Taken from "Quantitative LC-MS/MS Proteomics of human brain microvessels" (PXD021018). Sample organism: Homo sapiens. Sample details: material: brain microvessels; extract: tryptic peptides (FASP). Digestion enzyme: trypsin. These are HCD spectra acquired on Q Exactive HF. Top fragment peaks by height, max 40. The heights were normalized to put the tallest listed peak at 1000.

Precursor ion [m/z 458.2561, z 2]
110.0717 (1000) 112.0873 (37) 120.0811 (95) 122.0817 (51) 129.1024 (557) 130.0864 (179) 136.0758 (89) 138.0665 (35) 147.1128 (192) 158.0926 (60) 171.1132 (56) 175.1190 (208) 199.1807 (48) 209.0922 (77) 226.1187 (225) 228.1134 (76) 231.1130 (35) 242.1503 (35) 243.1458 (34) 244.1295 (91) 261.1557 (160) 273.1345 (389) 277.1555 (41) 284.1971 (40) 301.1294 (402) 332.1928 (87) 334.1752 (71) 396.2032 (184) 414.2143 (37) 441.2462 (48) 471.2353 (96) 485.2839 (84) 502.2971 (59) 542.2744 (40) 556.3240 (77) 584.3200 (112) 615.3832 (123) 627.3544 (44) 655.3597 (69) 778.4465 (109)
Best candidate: HYLGLANK
Certainty: 99%
Modified residues: none; Calculated monoisotopic mass: 914.4974 Da; Precursor mass error: +0.3 ppm; Share of listed intensity explained: 79%; Source protein: Reticulon-4 (RTN4, Q9NQC3); Taxon: Homo sapiens; Cleavage: one end was not made by the enzyme
Annotation: 147.1128 -> y1 | 261.1557 -> y2 | 332.1928 -> y3 | 502.2971 -> y5 | 615.3832 -> y6 | 778.4465 -> y7 | 301.1294 -> b2 | 414.2143 -> b3 | 471.2353 -> b4 | 584.3200 -> b5 | 655.3597 -> b6 | 129.1024 -> y1-H2O | 130.0864 -> y1-NH3 | 243.1458 -> y2-H2O | 244.1295 -> y2-NH3 | 396.2032 -> b3-H2O | 273.1345 -> a2 | 556.3240 -> a5 | 171.1132 -> internal LG | 242.1503 -> internal GLA | 277.1555 -> internal YL | 284.1971 -> internal LGL | 334.1752 -> internal YLG | 110.0717 -> immonium H | 136.0758 -> immonium Y